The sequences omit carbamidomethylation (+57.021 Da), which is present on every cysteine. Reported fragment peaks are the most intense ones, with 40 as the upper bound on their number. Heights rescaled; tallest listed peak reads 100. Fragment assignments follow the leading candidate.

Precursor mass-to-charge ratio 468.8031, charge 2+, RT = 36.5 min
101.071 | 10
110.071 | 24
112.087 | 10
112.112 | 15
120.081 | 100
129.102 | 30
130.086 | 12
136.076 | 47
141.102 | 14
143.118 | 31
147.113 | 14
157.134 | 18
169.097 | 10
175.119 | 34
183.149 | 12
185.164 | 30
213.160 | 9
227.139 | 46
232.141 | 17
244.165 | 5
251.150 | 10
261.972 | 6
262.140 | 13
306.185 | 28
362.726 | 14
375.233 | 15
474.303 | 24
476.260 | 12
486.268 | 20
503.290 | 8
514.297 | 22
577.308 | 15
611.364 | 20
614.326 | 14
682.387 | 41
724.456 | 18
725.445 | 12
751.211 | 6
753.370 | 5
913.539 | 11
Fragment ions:
175.119	y1 +R
375.233	y3 +LS
474.303	y4 +V
611.364	y5 +H
306.185	y5²⁺
362.726	y6²⁺ +L
213.160	b2 +LV
185.164	a2
110.071	imm(H)
112.087	imm(R-NH3)
Putative peptide: LVLHVLSR
Probability correct: 0.98
Alternative assignments: none
Theoretical neutral mass: 935.5916 Da
Matched intensity: 26%
Backbone bonds with an ion: 5 of 7
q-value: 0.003
Protein match: F-box/WD repeat-containing protein 9 (FBXW9, Q5XUX1)
Residues: 98-105
Species: Homo sapiens

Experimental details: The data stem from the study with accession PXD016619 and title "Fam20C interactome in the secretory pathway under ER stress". The sample was obtained from Homo sapiens. Experimental condition: strain: HepG2; material: cells; genotype: FLAG-tagged Fam20C overexpression; extract: anti-FLAG immunoprecipitation, in-gel digest. Proteins were proteolysed with trypsin. The instrument in this experiment was Q Exactive; ions were fragmented by HCD.